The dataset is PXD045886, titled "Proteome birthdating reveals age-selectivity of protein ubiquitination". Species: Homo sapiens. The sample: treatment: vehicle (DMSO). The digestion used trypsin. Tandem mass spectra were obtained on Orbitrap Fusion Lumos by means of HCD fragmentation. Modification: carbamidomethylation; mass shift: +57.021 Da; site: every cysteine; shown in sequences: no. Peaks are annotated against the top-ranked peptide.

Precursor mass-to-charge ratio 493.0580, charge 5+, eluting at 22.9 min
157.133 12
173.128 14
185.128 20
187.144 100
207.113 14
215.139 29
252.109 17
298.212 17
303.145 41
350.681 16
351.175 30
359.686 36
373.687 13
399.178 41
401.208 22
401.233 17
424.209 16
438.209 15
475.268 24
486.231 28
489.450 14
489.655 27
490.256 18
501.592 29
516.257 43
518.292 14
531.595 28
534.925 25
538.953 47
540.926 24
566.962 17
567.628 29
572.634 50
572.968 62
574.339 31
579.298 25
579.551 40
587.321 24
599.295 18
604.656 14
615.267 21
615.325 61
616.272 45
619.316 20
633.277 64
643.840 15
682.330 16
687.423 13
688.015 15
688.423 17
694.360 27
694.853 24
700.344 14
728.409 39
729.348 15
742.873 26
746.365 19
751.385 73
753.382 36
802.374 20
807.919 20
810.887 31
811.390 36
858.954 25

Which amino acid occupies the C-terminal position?
Lysine (K).

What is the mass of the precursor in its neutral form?
Neutral mass = 5 × (m/z − 1.00728) = 2460.254 Da.

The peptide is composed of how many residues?
Number of residues: 21.

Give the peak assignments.
int(LT-CO) (187.144) | int(LT) (215.139) | int(NH) (252.109) | b6++ (373.687) | b3 (399.178) | y3 (401.233) | b7++ (424.209) | parent-H2O^5 (489.450) | parent-NH3^5 (489.655) | y4 (516.257) | y9++ (518.292) | y14+++ (538.953) | b14+++ (540.926) | y15+++ (572.634) | y15+++ isotope (572.968) | b10-H2O++ (579.298) | b5-H2O (615.267) | y5 (615.325) | b5 (633.277) | y11++ (643.840) | y12++ (694.360) | y6 (728.409) | y13-NH3++ (742.873) | b6 (746.365) | y13++ (751.385) | b14-NH3++ (802.374) | y14++ (807.919) | b14++ (810.887) | b14++ isotope (811.390)

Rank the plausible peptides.
FNHFSLTLNTNHGHILVDYSK[+4.0251]
Assignment confidence: 99%